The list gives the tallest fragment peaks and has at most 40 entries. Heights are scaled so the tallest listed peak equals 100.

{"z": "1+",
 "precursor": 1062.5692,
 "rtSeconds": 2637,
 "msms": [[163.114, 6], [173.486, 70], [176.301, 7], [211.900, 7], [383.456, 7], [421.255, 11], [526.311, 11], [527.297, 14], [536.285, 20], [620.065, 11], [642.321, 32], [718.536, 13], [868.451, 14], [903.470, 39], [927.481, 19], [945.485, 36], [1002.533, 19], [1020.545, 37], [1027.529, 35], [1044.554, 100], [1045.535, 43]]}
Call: RLAADDFRV
Posterior probability: 0.90
Next best: none in contention
Monoisotopic mass: 1061.5618 Da
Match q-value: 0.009
Protein match: Keratin, type I cytoskeletal 18 (KRT18, P05783)
Location: 158-166
Organism: Homo sapiens
Precursor neutral mass: 1061.562 Da
Residues the ladder does not order: R1-D5, F7-R8
Peak assignments: 421.26 [y3]; 527.30 [b5]; 536.29 [y4]; 642.32 [b6]; 927.48 [b8-H2O]; 945.49 [b8]; 1044.55 [precursor-H2O]; 1045.54 [precursor-NH3]

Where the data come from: The sample was taken from Homo sapiens. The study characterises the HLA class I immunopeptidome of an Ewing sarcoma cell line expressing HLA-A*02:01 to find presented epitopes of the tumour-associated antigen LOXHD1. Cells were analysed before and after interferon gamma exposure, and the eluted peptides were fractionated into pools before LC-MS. These peptides were analyzed without prior protease digestion. Instrument used: Orbitrap Fusion.